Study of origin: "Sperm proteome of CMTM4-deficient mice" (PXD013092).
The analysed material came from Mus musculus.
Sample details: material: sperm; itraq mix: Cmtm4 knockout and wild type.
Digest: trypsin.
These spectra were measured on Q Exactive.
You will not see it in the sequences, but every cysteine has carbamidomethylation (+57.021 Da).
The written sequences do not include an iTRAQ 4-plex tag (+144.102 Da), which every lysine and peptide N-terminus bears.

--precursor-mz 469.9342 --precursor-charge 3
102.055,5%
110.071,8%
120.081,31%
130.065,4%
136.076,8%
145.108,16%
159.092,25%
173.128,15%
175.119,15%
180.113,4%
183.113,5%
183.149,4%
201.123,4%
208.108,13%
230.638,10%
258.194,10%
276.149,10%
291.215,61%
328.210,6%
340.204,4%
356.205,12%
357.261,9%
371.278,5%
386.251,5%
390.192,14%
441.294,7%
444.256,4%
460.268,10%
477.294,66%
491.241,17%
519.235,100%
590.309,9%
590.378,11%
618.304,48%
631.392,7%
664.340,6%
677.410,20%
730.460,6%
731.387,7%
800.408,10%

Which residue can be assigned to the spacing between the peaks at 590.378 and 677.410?
The observed gap, 87.032, agrees with the residue mass of serine (S), 87.032.

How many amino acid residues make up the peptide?
Residue count: 9.

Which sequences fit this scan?
MNEVISLWK
Estimated confidence: very strong

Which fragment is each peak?
- 291.215: y1
- 477.294: y2
- 590.378: y3
- 677.410: y4
- 340.204: y7³⁺
- 276.149: b1
- 390.192: b2
- 519.235: b3
- 618.304: b4
- 731.387: b5
- 460.268: y2-NH3
- 230.638: y2-NH3²⁺
- 800.408: b6-H2O
- 491.241: a3
- 590.309: a4
- 173.128: internal IS-CO
- 183.113: internal IS-H2O
- 201.123: internal IS
- 102.055: imm E
- 159.092: imm W
- 145.108: tag ion